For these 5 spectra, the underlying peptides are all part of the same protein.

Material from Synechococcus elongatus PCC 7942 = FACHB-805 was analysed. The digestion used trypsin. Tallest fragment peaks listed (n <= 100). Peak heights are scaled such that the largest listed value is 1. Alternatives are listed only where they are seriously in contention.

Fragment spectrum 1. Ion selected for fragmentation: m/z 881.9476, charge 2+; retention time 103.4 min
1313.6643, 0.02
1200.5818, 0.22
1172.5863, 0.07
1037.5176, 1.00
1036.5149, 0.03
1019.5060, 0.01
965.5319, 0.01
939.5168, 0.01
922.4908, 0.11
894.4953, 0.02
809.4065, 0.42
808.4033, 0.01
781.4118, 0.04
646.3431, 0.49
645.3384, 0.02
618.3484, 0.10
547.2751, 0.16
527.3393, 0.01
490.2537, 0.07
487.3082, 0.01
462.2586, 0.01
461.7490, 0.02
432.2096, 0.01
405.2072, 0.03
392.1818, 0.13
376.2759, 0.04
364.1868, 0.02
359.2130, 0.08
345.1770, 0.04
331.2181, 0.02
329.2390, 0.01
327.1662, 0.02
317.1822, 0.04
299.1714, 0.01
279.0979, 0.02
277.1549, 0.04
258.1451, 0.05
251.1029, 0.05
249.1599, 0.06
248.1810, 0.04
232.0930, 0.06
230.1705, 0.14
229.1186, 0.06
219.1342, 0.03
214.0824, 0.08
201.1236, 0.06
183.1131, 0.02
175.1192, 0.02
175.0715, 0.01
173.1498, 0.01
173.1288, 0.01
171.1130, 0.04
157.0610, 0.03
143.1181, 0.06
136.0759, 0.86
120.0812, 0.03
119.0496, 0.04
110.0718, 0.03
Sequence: [TMT6plex]-EMGVYLDYISSGLS [very high]
Fragment matches:
| m/z | ion |
|---|---|
| 1037.5176 | b7 |
| 136.0759 | immonium Y |
| 646.3431 | b4 |
| 809.4065 | b5 |
| 1200.5818 | b8 |
| 547.2751 | b3 |
| 230.1705 | cleaved tag |
| 392.1818 | internal YLD |
| 922.4908 | b6 |
| 618.3484 | a4 |
| 359.2130 | b1 |
| 214.0824 | internal SSG-H2O |
| 490.2537 | b2 |
| 1172.5863 | a8 |
| 249.1599 | internal YL-CO |
| 232.0930 | internal SSG |
| 143.1181 | internal GL-CO |
| 229.1186 | internal LD |
| 201.1236 | y2-H2O |
| 258.1451 | y3-H2O |
| 251.1029 | internal DY-CO |
| 345.1770 | y4-H2O |
| 781.4118 | a5 |
| 277.1549 | internal YL |
| 171.1130 | internal GL |
| 157.0610 | internal SS-H2O |
| 219.1342 | y2 |
| 279.0979 | internal DY |
| 331.2181 | a1 |
| 364.1868 | internal YIS |
| 894.4953 | a6 |
| 1313.6643 | b9 |
| 462.2586 | a2 |
| 175.0715 | internal SS |
| 1019.5060 | b7-H2O |
| 432.2096 | y5-H2O |

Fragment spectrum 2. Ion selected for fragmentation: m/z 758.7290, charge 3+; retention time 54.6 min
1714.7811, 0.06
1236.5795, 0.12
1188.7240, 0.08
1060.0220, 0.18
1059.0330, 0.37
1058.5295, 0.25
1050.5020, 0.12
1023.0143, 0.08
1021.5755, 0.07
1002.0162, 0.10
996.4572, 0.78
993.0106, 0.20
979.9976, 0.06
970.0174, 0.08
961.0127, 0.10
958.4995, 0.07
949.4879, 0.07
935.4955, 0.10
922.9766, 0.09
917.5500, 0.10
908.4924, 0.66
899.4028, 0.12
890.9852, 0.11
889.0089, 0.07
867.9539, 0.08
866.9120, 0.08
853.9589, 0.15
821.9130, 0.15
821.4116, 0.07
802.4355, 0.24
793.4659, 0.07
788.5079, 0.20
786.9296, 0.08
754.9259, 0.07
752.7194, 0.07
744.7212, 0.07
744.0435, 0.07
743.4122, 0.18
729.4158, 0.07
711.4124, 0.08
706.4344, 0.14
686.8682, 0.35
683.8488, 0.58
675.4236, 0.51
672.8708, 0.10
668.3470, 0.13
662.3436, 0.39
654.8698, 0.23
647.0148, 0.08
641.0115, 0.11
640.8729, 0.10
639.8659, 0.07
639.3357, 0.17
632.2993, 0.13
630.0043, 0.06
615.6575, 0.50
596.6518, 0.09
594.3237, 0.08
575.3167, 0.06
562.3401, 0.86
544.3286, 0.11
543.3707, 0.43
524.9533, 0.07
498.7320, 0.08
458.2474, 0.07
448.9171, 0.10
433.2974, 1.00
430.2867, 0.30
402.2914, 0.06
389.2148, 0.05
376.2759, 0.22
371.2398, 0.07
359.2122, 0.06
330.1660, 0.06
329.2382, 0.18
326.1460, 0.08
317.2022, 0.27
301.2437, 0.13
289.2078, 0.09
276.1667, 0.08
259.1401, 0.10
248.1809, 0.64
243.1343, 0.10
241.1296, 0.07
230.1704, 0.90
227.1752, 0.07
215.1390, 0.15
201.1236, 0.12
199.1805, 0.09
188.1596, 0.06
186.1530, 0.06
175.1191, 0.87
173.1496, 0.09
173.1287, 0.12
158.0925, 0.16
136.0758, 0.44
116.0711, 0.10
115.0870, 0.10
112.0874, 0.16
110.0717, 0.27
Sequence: [TMT6plex]-SLLYSDITRPGGNMYTTR [very high]
Fragment matches:
| m/z | ion |
|---|---|
| 230.1704 | cleaved tag |
| 175.1191 | y1 |
| 996.4572 | y9 |
| 908.4924 | b6 |
| 683.8488 | y12^2+ |
| 136.0758 | immonium Y |
| 543.3707 | b3 |
| 430.2867 | b2 |
| 317.2022 | b1 |
| 802.4355 | b13^2+ |
| 158.0925 | y1-NH3 |
| 112.0874 | immonium R-NH3 |
| 706.4344 | b4 |
| 899.4028 | y8 |
| 1236.5795 | y11-NH3 |
| 259.1401 | y2-NH3 |
| 289.2078 | a1 |
| 276.1667 | y2 |
| 867.9539 | b14^2+ |
| 326.1460 | internal PGGN |
| 498.7320 | y9^2+ |
| 371.2398 | internal ITR |
| 639.8659 | b9^2+ |
| 793.4659 | b5 |
| 949.4879 | b15^2+ |
| 752.7194 | prec-H2O^3+ |
| 1021.5755 | b7 |
| 402.2914 | a2 |
| 1714.7811 | y15-NH3 |
| 330.1660 | internal DIT |

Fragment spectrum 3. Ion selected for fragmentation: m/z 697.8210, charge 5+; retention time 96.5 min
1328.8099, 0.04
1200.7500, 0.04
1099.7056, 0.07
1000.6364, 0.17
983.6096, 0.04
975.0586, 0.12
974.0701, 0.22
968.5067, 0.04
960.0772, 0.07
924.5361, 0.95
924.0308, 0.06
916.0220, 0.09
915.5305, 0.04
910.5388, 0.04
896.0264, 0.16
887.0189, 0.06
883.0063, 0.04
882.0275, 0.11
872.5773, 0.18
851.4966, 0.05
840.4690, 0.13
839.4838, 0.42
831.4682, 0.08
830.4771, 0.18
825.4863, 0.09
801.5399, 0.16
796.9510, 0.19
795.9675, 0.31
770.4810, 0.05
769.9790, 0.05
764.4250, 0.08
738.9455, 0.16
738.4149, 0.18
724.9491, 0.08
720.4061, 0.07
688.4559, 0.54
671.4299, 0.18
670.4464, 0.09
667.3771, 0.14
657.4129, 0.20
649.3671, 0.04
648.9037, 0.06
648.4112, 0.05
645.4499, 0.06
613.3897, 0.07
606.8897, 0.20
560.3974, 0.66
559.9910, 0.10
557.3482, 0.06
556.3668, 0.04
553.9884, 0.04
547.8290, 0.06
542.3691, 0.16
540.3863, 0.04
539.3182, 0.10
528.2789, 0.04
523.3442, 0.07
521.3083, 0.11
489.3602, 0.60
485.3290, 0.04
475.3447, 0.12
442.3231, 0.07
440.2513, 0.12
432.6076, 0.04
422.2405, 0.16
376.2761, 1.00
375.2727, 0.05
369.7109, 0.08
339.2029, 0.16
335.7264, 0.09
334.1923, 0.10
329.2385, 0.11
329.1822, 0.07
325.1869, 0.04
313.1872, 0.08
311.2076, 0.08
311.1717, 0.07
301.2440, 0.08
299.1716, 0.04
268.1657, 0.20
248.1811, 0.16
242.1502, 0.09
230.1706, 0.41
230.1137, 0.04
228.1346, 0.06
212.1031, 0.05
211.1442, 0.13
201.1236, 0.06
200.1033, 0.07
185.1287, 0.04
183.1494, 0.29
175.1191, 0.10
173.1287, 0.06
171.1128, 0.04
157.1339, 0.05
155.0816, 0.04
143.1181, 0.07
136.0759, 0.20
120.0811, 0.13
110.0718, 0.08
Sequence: [TMT6plex]-VLNGLK[TMT6plex]ETYNSLGVPIGATVQAIQAIK[TMT6plex] [very high]
Fragment matches:
| m/z | ion |
|---|---|
| 376.2761 | y1 |
| 924.5361 | b13^2+ |
| 560.3974 | y3 |
| 489.3602 | y2 |
| 688.4559 | y4 |
| 839.4838 | b11^2+ |
| 230.1706 | cleaved tag |
| 795.9675 | b10^2+ |
| 183.1494 | internal PI-CO |
| 974.0701 | b14^2+ |
| 606.8897 | b7^2+ |
| 136.0759 | immonium Y |
| 657.4129 | b8^2+ |
| 268.1657 | internal PIG |
| 830.4771 | b11-H2O^2+ |
| 872.5773 | y6 |
| 671.4299 | y4-NH3 |
| 1000.6364 | y7 |
| 542.3691 | b6^2+ |
| 896.0264 | b12^2+ |
| 738.9455 | b9^2+ |
| 801.5399 | y5 |
| 339.2029 | internal PIGA |
| 211.1442 | internal PI |
| 440.2513 | internal PIGAT |
| 329.2385 | b1 |
| 539.3182 | internal PIGATV |
| 916.0220 | b13-NH3^2+ |
| 670.4464 | y4-H2O |
| 242.1502 | internal IQ |
| 313.1872 | internal QAI |
| 301.2440 | a1 |
| 200.1033 | internal QA |
| 311.1717 | internal TVQ-H2O |
| 442.3231 | b2 |
| 613.3897 | b4 |
| 329.1822 | internal TVQ |
| 1099.7056 | y8 |
| 143.1181 | internal GL-CO |
| 201.1236 | internal SL |
| 887.0189 | b12-H2O^2+ |
| 648.9037 | b8-NH3^2+ |
| 173.1287 | internal SL-CO |
| 228.1346 | internal LN |
| 157.1339 | internal AI-CO |
| 770.4810 | y13^2+ 13C |
| 212.1031 | internal GAT-H2O |
| 648.4112 | b8-H2O^2+ |
| 769.9790 | y13^2+ |
| 1328.8099 | y11 |
| 230.1137 | internal GAT |
| 983.6096 | y7-NH3 |
| 556.3668 | b3 |
| 185.1287 | internal AI |
| 915.5305 | b13-H2O^2+ |
| 1200.7500 | y9 |
| 171.1128 | internal GL |
| 299.1716 | internal VQA |

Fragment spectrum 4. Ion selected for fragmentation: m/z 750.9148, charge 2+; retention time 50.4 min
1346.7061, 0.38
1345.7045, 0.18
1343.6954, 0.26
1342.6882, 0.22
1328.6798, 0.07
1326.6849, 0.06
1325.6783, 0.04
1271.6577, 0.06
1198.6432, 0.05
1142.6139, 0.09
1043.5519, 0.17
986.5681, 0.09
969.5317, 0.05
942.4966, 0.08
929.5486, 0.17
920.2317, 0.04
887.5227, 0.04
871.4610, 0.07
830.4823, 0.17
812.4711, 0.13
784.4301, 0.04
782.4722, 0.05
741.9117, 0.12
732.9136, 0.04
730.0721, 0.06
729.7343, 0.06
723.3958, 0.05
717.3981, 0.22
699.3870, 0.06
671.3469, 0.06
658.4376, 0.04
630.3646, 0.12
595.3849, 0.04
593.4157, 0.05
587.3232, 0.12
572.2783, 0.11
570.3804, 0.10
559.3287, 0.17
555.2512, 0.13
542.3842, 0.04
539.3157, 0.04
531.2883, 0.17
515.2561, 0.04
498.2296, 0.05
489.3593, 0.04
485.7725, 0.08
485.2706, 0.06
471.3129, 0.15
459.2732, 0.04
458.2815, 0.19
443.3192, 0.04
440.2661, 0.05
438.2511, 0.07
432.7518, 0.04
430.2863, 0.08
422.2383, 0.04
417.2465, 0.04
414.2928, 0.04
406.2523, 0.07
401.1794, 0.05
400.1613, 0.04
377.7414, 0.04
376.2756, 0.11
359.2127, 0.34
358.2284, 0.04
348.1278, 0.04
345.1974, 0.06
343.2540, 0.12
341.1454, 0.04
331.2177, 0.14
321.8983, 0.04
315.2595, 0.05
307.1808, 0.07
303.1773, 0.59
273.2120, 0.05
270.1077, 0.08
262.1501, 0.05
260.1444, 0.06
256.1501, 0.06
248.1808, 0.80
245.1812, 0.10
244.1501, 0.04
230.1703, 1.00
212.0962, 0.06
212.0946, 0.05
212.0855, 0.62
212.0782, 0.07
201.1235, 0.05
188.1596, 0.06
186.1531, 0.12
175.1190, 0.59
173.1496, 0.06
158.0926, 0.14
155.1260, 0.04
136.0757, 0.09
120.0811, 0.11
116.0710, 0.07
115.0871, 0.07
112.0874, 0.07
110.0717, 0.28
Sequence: [TMT6plex]-EVTASLVGPDAGR [very high]
Fragment matches:
| m/z | ion |
|---|---|
| 230.1703 | cleaved tag |
| 175.1190 | y1 |
| 303.1773 | y3 |
| 359.2127 | b1 |
| 717.3981 | b5 |
| 458.2815 | b2 |
| 1043.5519 | y11 |
| 929.5486 | b7 |
| 559.3287 | b3 |
| 830.4823 | b6 |
| 331.2177 | a1 |
| 158.0926 | y1-NH3 |
| 555.2512 | y6-NH3 |
| 812.4711 | b6-H2O |
| 741.9117 | prec-H2O^2+ |
| 630.3646 | b4 |
| 572.2783 | y6 |
| 1142.6139 | y12 |
| 986.5681 | b8 |
| 270.1077 | internal GPD |
| 430.2863 | a2 |
| 942.4966 | y10 |
| 871.4610 | y9 |
| 112.0874 | immonium R-NH3 |
| 699.3870 | b5-H2O |
| 671.3469 | y7 |
| 498.2296 | y5-NH3 |
| 401.1794 | y4-NH3 |
| 1198.6432 | b10 |
| 440.2661 | b2-H2O |
| 784.4301 | y8 |
| 515.2561 | y5 |
| 341.1454 | internal GPDA |

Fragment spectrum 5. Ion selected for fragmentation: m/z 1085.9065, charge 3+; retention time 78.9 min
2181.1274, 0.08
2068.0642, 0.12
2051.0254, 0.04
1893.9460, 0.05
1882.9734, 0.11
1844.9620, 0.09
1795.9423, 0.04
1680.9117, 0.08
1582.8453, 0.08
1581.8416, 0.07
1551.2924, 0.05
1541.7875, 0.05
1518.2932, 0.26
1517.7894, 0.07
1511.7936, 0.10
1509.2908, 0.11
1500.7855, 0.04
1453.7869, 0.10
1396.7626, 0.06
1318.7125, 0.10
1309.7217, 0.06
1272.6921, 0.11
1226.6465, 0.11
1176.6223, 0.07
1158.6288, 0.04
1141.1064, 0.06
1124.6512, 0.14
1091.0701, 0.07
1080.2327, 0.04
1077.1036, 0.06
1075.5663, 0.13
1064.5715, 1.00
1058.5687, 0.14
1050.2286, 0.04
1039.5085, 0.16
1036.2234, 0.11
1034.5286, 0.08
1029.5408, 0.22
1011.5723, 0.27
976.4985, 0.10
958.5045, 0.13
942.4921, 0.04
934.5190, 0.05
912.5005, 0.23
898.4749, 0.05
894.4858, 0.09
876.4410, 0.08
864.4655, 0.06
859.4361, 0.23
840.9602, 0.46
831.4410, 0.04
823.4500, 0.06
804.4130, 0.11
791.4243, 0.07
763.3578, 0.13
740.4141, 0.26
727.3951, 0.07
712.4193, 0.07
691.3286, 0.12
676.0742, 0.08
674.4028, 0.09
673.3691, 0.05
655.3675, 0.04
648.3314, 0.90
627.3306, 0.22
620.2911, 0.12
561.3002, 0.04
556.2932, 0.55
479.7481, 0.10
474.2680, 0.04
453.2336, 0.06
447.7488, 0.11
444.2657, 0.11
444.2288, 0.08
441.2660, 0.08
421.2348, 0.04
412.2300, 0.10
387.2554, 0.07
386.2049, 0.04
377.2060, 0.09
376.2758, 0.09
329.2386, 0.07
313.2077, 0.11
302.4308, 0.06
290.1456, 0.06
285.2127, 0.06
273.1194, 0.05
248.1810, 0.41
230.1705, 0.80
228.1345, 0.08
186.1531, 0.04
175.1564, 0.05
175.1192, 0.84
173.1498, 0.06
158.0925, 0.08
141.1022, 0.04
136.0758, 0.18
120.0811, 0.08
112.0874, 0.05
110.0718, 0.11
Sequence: [TMT6plex]-M[Oxidation]QDAITAVINASDVQGK[TMT6plex]YLDSSALDR [very high]
Fragment matches:
| m/z | ion |
|---|---|
| 1064.5715 | prec-CH4SO^3+ |
| 648.3314 | y6 |
| 175.1192 | y1 |
| 230.1705 | cleaved tag |
| 556.2932 | b3-CH4SO |
| 840.9602 | y13^2+ |
| 1011.5723 | b8-CH4SO |
| 740.4141 | b5-CH4SO |
| 912.5005 | b7-CH4SO |
| 627.3306 | b4-CH4SO |
| 136.0758 | immonium Y |
| 1039.5085 | y9 |
| 1124.6512 | b9-CH4SO |
| 763.3578 | y7 |
| 1075.5663 | b8 |
| 2068.0642 | y17 |
| 620.2911 | b3 |
| 691.3286 | b4 |
| 1882.9734 | y15 |
| 1226.6465 | y21^2+ |
| 804.4130 | b5 |
| 976.4985 | b7 |
| 1318.7125 | y23^2+ |
| 1453.7869 | y11 |
| 1511.7936 | b13-CH4SO |
| 377.2060 | b1 |
| 158.0925 | y1-NH3 |
| 1034.5286 | y17^2+ |
| 2181.1274 | y18 |
| 1582.8453 | y12 13C |
| 441.2660 | b2-CH4SO |
| 1680.9117 | y13 |
| 876.4410 | y8 |
| 727.3951 | y11^2+ |
| 1581.8416 | y12 |
| 791.4243 | y12^2+ |
| 1091.0701 | y18^2+ |
| 1396.7626 | y10 |
| 290.1456 | y2 |
| 898.4749 | y14^2+ |
| 112.0874 | immonium R-NH3 |
| 273.1194 | y2-NH3 |
| 2051.0254 | y17-NH3 |
| 474.2680 | y4 |
| 1795.9423 | y14 |
| 561.3002 | y5 |
| 386.2049 | y3-NH3 |
| 1080.2327 | prec-NH3^3+ |

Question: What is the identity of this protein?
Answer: Allophycocyanin beta chain (apcB, P06113, Synechococcus sp.).

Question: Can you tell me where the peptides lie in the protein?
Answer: MQDAITAVINASDVQGKYLDSSALDR (1-26), SLLYSDITRPGGNMYTTR (59-76), VLNGLKETYNSLGVPIGATVQAIQAIK (108-134), EVTASLVGPDAGR (135-147), EMGVYLDYISSGLS (148-161).

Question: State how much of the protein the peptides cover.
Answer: 98 of 161 residues, which is 61%.